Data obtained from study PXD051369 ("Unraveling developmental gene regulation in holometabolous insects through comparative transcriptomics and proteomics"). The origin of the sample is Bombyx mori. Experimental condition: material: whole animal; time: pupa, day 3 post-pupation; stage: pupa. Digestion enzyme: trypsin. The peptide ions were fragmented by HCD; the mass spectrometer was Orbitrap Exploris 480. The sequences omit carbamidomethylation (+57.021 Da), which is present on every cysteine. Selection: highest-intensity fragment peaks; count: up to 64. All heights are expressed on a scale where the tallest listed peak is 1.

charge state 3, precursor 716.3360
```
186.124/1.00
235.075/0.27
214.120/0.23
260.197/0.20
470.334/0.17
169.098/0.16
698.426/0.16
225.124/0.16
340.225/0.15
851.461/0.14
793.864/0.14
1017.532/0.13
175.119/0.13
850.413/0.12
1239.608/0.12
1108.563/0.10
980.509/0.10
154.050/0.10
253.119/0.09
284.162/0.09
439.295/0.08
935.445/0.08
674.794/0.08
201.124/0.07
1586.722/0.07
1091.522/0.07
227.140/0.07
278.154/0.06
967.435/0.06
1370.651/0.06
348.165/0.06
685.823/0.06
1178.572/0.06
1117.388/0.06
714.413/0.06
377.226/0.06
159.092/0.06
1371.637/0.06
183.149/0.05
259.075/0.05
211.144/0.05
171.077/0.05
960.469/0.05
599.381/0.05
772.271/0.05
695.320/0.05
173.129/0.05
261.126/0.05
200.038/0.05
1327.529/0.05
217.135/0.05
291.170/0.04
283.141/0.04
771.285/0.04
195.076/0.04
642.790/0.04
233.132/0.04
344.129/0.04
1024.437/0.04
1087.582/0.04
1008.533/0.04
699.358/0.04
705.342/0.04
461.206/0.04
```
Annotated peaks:
- 260.197: y2+
- 470.334: y4+
- 599.381: y5+
- 714.413: y6+
- 851.461: y7+
- 980.509: y8+
- 1108.563: y9+
- 1239.608: y10+
- 1370.651: y11+
- 685.823: y11++
- 1586.722: y13+
- 793.864: y13++
- 850.413: y14++
- 967.435: y16++
- 214.120: b2+
- 1091.522: y9-NH3+
- 935.445: y16-CH4SO++
- 283.141: b3-H2O+
- 186.124: a2+
- 173.129: internal LS-CO
- 183.149: internal PI-CO
- 201.124: internal LS
- 211.144: internal PI
- 233.132: internal M[Oxidation]L-CO
- 235.075: internal SM[Oxidation]
- 261.126: internal M[Oxidation]L
- 461.206: internal LSEM
Possible peptides:
* NVSM[Oxidation]LSEMMQEHDEPILK (prob. 99%)
Molecular formula: C89H147N23O32S3 | Calculated monoisotopic mass: 2145.9745 Da | Bond coverage: 12 of 17 | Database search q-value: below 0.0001 | Protein's organism: Bombyx mori | Observed mass: 2145.986 Da